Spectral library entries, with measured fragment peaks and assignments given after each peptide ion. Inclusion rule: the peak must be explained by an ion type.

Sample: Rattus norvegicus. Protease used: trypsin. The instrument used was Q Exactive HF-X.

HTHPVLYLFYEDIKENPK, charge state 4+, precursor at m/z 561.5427
221.100	15	b2-H2O
239.110	39	b2
244.170	53	y2
261.160	19	LF internal
265.120	21	YE-CO internal
286.650	86	b5 2+
293.110	14	YE internal
310.210	30	PVL internal
311.140	30	FY internal
343.190	70	b6 2+
358.160	34	b3-H2O
358.210	31	y3
364.720	29	y6 2+
372.190	15	KEN internal
376.170	100	b3
390.240	19	LYL internal
408.140	31	YED internal
424.220	24	YLF internal
424.720	56	b7 2+
469.240	15	y4-H2O
481.260	23	b8 2+
486.750	15	y8 2+
487.250	58	y4
544.300	14	a5
554.280	20	b5-H2O
555.210	20	FYED internal
568.280	51	y9 2+
572.290	48	b5
615.350	73	y5
641.820	56	y10 2+
685.380	42	b6
698.360	31	y11 2+
728.430	40	y6
779.890	17	y12 2+
830.430	14	b7-H2O
843.460	58	y7
848.440	46	b7
961.530	31	b8
972.500	63	y8
1108.580	13	b9
1135.560	66	y9
1282.630	30	y10
1395.710	16	y11
Estimated confidence: 99%

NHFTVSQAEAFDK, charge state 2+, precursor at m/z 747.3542
216.100	4	SQ internal
224.110	9	a2
235.080	62	b2-NH3
244.130	4	y2-H2O
252.110	100	b2
262.140	23	y2
381.170	8	b3-H2O
382.150	8	b3-NH3
399.180	27	b3
409.210	15	y3
480.250	21	y4
482.220	7	b4-H2O
483.200	6	b4-NH3
500.220	9	b4
581.280	8	b5-H2O
599.290	5	b5
609.280	8	y5
680.320	12	y6
686.330	5	b6
690.340	5	y12 2+
895.420	22	y8
994.490	9	y9
1095.530	25	y10
1242.600	28	y11
Estimated confidence: 99%

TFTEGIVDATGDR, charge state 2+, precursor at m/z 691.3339
221.130	100	a2
249.120	40	b2
270.110	4	TEG-H2O internal
288.120	18	TEG internal
332.160	14	b3-H2O
347.170	5	y3
350.170	8	b3
401.200	4	TEGI internal
448.210	8	y4
518.230	7	b5-H2O
519.250	49	y5
536.240	4	b5
631.310	5	b6-H2O
634.280	34	y6
682.330	4	precursor-H2O 2+
733.350	61	y7
846.430	17	y8
903.450	59	y9
1014.480	6	y10-H2O
1032.490	26	y10
1133.540	49	y11
Estimated confidence: 99%